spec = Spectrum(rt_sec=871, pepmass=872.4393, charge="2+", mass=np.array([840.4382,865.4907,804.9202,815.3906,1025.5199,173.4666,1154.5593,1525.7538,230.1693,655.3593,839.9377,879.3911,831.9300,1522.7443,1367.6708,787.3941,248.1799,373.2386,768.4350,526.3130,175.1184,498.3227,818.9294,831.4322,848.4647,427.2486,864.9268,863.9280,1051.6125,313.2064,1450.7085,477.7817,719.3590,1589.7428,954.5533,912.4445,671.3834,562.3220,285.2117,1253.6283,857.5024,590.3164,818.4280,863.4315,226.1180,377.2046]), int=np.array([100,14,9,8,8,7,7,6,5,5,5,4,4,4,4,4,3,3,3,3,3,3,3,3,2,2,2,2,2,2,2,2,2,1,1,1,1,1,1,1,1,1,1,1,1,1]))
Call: (tmt)-M(ox)NVEC(cam)PPPLTNAR
Confidence: very strong
Elemental formula: C70[13C]4H123N20[15N]O23S2; Cleavages seen: 8 of 12; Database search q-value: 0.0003; Taxon: Chaetomium thermophilum; Measured neutral mass: 1742.864 Da; Residues whose order the peaks leave open: P8-A12
Annotation: 840.44 (parent-CH4SO++), 865.49 (y8), 815.39 (b5-CH4SO), 1025.52 (y9), 1154.56 (y10), 230.17 (intact tag), 655.36 (b4-CH4SO), 879.39 (b5), 1367.67 (y12), 768.44 (y7), 175.12 (y1), 848.46 (y8-NH3), 427.25 (b2-CH4SO), 863.93 (parent-NH3++), 719.36 (b4), 912.44 (b6-CH4SO), 671.38 (y6), 562.32 (a3), 1253.63 (y11), 590.32 (b3), 863.43 (parent-H2O++), 377.20 (b1)

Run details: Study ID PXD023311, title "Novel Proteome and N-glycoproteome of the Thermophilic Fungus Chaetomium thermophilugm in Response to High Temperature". Organism of origin: Thermochaetoides thermophila. Recorded for this sample: strain: CGMCC 3.17990; material: mycelium; medium: CCM medium; time: 3 days growth; temperature: 30, 50 and 55 °C mixed in one TMT set; fraction: 18. The peptides come from proteins digested with trypsin. The measurements used Q Exactive Plus as the mass spectrometer and HCD for fragmentation.